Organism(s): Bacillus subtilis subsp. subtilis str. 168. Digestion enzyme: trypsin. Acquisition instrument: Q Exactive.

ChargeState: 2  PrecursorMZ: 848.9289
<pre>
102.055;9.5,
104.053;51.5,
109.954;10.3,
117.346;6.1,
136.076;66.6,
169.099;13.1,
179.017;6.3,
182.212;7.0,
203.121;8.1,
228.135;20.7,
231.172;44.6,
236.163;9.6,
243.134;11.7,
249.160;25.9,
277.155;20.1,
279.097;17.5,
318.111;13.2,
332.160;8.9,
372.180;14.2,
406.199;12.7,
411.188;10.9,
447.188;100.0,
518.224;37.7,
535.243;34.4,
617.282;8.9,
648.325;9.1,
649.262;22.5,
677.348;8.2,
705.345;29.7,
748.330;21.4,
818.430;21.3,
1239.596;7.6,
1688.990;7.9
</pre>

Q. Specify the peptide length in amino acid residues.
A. The peptide is 15 residues long.

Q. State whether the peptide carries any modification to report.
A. Nope.

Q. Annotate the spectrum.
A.
231.172  y2
277.155  b2
406.199  b3
535.243  b4
648.325  b5
705.345  b6
818.430  b7
249.160  a2
677.348  a6
169.099  int PA
243.134  int IE
279.097  int YD
318.111  int DAM
332.160  int PAY
372.180  int IEE
447.188  int PAYD
518.224  int PAYDA
649.262  int PAYDAM
102.055  immonium E
104.053  immonium M
136.076  immonium Y

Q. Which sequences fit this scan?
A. YIEELGLPAYDAMVL
Reliability: near certain

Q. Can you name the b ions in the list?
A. b2, b3, b4, b5, b6 and b7.

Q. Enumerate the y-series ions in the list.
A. y2.

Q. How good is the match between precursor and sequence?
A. Using the theoretical m/z of 848.9288, one obtains an error of +0.2 ppm.

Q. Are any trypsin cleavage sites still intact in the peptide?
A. Count: 0.